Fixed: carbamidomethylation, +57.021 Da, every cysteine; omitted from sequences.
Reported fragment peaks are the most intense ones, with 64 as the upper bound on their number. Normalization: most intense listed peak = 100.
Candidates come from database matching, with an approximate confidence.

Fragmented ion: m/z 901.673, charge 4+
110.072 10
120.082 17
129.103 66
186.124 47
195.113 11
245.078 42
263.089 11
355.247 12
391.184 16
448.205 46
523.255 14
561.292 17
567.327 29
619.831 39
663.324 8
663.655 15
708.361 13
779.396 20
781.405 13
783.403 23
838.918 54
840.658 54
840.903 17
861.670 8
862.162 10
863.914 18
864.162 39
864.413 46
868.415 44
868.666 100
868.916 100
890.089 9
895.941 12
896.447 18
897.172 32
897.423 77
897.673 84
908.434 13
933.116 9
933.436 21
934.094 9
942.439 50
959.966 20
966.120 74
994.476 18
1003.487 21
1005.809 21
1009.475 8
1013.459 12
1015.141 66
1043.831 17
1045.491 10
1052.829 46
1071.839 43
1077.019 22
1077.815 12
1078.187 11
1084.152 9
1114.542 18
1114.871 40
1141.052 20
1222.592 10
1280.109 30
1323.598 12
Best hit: VVRPDSELGERPPEDNQSFQYDHEAFLGKED
Estimated confidence: confident
Elemental formula: C156H231N43O56 | Calculated mass: 3602.6550 Da | Backbone bonds with an ion: 20 of 30 | Protein's organism: Homo sapiens | Observed mass: 3602.663 Da | Residues whose order the peaks leave open: V1-R3, P4-D5, S6-E7, L8-R11, P12-E14, E30-D31
Peak labels: 263.089 y2, 391.184 y3, 448.205 y4, 561.292 y5, 708.361 y6, 779.396 y7, 908.434 y8, 1045.491 y9, 523.255 y9++, 1323.598 y11, 355.247 b3, 567.327 b5, 783.403 b7, 619.831 b11++, 781.405 b14++, 838.918 b15++, 895.941 b16++, 959.966 b17++, 1003.487 b18++, 1077.019 b19++, 1141.052 b20++, 1222.592 b21++, 1280.109 b22++, 942.439 b24+++, 966.120 b25+++, 1015.141 b26+++, 1052.829 b27+++, 1071.839 b28+++, 1114.542 b29+++, 245.078 y2-H2O, 994.476 b18-H2O++, 897.172 parent-H2O++++, 897.423 parent-NH3++++, 186.124 int. GK, 195.113 int. PP, 110.072 imm(H), 120.082 imm(F), 896.447 b16++ isotope, 897.673 parent-NH3++++ isotope, 1114.871 b29+++ isotope

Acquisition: The sample under study is from Homo sapiens. Fragmentation = HCD.